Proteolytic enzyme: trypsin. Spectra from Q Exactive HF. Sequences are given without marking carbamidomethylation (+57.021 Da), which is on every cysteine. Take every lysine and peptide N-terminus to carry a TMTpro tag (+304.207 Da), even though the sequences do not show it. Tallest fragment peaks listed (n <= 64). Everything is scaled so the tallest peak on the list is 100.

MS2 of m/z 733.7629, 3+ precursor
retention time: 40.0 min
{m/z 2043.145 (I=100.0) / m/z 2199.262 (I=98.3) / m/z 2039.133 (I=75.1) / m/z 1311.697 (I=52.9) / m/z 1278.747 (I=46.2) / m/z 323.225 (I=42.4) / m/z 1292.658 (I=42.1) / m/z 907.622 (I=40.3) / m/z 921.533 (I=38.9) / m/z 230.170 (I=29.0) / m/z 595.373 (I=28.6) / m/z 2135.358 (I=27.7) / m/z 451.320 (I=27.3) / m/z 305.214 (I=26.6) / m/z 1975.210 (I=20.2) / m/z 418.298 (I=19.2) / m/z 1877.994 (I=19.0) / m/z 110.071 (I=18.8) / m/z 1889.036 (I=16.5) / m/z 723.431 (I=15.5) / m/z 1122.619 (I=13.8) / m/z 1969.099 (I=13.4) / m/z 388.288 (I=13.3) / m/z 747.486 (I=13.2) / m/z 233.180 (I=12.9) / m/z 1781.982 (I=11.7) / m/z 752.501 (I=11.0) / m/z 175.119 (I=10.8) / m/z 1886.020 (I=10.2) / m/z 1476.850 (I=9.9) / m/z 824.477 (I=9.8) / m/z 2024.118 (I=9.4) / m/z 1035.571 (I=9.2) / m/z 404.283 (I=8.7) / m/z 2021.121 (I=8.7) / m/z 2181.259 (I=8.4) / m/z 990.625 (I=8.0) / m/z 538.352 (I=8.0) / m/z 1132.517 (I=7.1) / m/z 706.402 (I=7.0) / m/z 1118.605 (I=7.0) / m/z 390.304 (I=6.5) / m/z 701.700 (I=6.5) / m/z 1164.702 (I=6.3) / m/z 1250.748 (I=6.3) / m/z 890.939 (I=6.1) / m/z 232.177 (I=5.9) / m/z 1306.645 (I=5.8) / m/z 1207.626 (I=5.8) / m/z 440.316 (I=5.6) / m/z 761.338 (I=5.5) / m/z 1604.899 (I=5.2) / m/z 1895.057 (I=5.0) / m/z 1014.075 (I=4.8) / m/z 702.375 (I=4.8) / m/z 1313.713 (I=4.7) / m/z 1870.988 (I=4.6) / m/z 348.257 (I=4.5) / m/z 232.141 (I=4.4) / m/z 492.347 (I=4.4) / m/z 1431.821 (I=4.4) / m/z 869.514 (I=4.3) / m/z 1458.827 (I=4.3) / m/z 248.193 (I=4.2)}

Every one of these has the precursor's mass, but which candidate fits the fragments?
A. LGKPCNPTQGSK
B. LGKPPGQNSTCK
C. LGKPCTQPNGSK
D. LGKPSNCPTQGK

Result: A, LGKPCNPTQGSK. Series b and y, matched ions: 15 for A, 5 for B, 10 for C and 5 for D.

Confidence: 0.99
Explained peaks:
451.320,y1
538.352,y2
595.373,y3
723.431,y4
824.477,y5
921.533,y6
1035.571,y7
1292.658,y9
1781.982,y11
418.298,b1
907.622,b3
1164.702,b5
1278.747,b6
1476.850,b8
1604.899,b9
706.402,y4-NH3
1458.827,b8-H2O
390.304,a1
1250.748,a6
2199.262,p
305.214,cleaved tag